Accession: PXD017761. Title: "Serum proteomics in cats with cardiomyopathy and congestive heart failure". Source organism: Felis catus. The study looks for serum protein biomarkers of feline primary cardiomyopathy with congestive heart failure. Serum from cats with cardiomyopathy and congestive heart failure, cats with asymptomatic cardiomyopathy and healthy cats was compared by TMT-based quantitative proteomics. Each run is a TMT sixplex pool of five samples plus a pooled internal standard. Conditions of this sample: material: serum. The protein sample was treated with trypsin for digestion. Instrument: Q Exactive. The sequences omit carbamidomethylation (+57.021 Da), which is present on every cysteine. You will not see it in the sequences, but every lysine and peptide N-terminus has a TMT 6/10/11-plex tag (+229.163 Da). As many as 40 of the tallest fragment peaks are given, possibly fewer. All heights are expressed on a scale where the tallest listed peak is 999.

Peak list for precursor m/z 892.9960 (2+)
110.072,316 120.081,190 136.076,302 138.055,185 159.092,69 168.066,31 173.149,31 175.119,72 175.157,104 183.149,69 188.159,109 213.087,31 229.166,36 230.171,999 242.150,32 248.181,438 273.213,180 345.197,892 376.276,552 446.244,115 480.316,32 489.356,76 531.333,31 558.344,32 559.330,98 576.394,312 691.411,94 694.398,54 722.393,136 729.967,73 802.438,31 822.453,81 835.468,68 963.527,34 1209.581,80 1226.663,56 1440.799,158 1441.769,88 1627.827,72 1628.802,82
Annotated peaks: 376.28 [y_1] | 489.36 [y_2] | 576.39 [y_3] | 691.41 [y_4] | 822.45 [y_5] | 1226.66 [y_8] | 1440.80 [y_10] | 345.20 [b_1] | 446.24 [b_2] | 559.33 [b_3] | 722.39 [b_4] | 835.47 [b_5] | 963.53 [b_6] | 1209.58 [b_8] | 531.33 [a_3] | 694.40 [a_4] | 242.15 [internal LQ] | 136.08 [imm(Y)] | 230.17 [intact tag]
Possible peptides:
  N[+0.9840]TLYLQMDSLK (prob. 99%)
Elemental formula: C74[13C]8H135N15[15N]2O24S | Calculated monoisotopic mass: 1783.9796 Da | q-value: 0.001 | Observed mass: 1783.977 Da | Stretches of unproven order: none